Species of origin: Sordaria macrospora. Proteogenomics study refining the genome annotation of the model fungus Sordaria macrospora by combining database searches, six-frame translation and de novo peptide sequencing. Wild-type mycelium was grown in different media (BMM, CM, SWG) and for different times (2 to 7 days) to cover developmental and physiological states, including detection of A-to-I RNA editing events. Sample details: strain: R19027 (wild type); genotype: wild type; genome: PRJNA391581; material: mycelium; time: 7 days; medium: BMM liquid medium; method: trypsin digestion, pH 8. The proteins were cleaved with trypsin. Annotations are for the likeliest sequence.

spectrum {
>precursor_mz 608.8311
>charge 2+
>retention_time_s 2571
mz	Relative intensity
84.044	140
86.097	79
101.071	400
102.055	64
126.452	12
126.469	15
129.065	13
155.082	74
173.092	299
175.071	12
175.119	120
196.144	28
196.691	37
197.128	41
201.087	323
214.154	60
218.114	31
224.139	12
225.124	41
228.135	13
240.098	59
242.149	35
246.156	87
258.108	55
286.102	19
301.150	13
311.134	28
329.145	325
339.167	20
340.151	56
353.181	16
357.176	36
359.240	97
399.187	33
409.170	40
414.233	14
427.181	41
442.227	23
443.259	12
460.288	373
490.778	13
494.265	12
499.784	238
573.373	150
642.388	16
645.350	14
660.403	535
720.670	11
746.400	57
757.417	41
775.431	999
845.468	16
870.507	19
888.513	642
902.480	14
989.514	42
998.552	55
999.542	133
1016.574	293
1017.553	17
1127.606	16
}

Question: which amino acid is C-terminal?
Arginine [R].

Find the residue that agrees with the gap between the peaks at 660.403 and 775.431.
Between the peaks lies a gap of 115.028, matching aspartate (D), for which the residue mass is 115.027.

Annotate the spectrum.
{"y1": 175.119, "y2": 246.156, "y3": 359.240, "y4": 460.288, "y5": 573.373, "y6": 660.403, "y7": 775.431, "y8": 888.513, "y9": 1016.574, "b2": 201.087, "b3": 329.145, "b4": 442.227, "y4-NH3": 443.259, "y6-H2O": 642.388, "y7-H2O": 757.417, "y8-H2O": 870.507, "y9-NH3": 999.542, "y9-H2O 2+": 499.784, "y10-H2O": 1127.606, "b3-H2O": 311.134, "a2": 173.092, "a3": 301.150, "a4": 414.233, "QL-CO internal": 214.154, "EQ-H2O internal": 240.098, "QL internal": 242.149, "EQ internal": 258.108, "QLD internal": 357.176, "immonium E-H2O": 84.044, "immonium L/I": 86.097, "immonium Q": 101.071, "immonium E": 102.055}

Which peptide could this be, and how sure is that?
AEQLDSITLAR
Certainty: high, 99%

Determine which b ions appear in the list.
b2, b3 and b4.

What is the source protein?
Uncharacterized protein (SMACR_04104, A0A8S8ZM14), residues 182 to 192.

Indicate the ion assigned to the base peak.
m/z 775.431 is y7: the last 7 residues (DSITLAR), charge 1+.